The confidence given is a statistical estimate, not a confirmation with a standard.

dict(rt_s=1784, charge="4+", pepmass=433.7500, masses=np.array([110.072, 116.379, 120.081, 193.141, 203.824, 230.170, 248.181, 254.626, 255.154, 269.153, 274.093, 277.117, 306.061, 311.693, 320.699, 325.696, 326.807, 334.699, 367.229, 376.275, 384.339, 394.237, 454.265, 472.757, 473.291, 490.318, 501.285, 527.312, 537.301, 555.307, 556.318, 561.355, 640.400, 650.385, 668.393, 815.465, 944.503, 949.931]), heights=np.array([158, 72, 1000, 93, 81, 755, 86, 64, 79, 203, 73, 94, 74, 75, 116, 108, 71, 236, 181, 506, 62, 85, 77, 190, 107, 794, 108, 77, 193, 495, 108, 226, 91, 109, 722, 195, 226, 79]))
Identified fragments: 120.081: imm. F, 490.318: y2, 230.170: cleaved tag, 668.393: b4, 376.275: y1, 555.307: b3, 334.699: b4^2, 944.503: b6, 561.355: y3, 269.153: b3-H2O^2, 815.465: b5, 537.301: b3-H2O, 472.757: b6^2, 367.229: b1, 110.072: imm. H, 650.385: b4-H2O, 325.696: b4-H2O^2, 473.291: y2-NH3, 277.117: int. FE, 640.400: a4, 454.265: b2, 527.312: a3
Possible identities:
1. [TMT6plex]-HSTIFENLANK[TMT6plex] - 99%
PTMs: a TMT 6/10/11-plex tag on the N-terminus and a TMT 6/10/11-plex tag on K11
Explained intensity: 84%
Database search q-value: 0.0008
Source protein: Serotransferrin (TF, P02787)
Organism: Homo sapiens
Order not shown by the fragments: N7-L8

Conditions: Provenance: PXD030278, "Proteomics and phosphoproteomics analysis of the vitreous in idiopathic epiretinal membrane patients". Sample from Homo sapiens. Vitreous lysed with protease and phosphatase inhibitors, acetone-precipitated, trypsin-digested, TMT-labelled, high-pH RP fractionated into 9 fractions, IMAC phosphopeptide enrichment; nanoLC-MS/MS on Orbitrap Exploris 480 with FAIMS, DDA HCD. Sample details: material: vitreous humor. The peptides result from digestion with trypsin. The peptide ions were fragmented by HCD; the mass spectrometer was Orbitrap Exploris 480.